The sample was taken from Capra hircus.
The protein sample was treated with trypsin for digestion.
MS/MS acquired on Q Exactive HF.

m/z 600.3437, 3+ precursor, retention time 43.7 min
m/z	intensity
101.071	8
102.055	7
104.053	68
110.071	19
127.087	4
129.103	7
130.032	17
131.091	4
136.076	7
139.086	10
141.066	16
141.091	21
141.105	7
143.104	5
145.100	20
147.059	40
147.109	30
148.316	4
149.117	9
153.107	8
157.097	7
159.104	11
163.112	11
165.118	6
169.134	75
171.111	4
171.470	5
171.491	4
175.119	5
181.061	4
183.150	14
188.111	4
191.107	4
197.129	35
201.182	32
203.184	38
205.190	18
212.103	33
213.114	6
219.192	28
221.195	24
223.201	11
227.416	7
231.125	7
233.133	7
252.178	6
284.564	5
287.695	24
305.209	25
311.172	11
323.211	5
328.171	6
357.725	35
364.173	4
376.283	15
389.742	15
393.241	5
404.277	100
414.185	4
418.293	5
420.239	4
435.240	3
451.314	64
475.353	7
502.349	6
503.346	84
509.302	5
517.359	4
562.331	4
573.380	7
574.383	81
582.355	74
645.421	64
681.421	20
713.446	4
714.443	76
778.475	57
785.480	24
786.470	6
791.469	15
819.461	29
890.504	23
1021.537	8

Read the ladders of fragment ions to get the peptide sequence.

The precursor sits at m/z 600.3437 with charge 3+, so the neutral mass is 1798.009 Da.

For the y series, read from the C-terminus and start from water plus a proton (19.018):
y1 451.314: +432.296 = K(+304.21)
y2 582.355: +131.041 = M
y3 681.421: +99.066 = V
y4 778.475: +97.054 = P
What is left from the last y ion to MH+: 1020.54 = residues left unassigned

Start at 1.007 (a proton) and follow the b series from the N-terminus:
b1 404.277: +403.270 = V with the terminal +304.21
b2 503.346: +99.069 = V
b3 574.383: +71.037 = A
b4 645.421: +71.038 = A
b 819.461: +174.040 = residues left unassigned
b 890.504: +71.043 = A
b 1021.537: +131.033 = M

These singly charged ions give only part of the sequence: (itraq8)-VVAA[174.040]AMPVMK(itraq8).

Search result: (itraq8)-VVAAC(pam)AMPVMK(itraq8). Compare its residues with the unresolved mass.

174.040 Da is C(pam), whose residues add up to 174.046.
Its calculated mass is 1798.013 Da, and the precursor gives 1798.009.

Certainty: very likely, 90%
What each peak is:
m/z 104.05: imm M
m/z 169.13: internal-PV-CO
m/z 171.11: internal-VA
m/z 197.13: internal-PV
m/z 305.21: tag ion
m/z 376.28: a1
m/z 389.74: y4++
m/z 404.28: b1
m/z 451.31: y1
m/z 475.35: a2
m/z 503.35: b2
m/z 574.38: b3
m/z 582.36: y2
m/z 645.42: b4
m/z 681.42: y3
m/z 778.48: y4
m/z 791.47: a5
m/z 819.46: b5
m/z 890.50: b6
m/z 1021.54: b7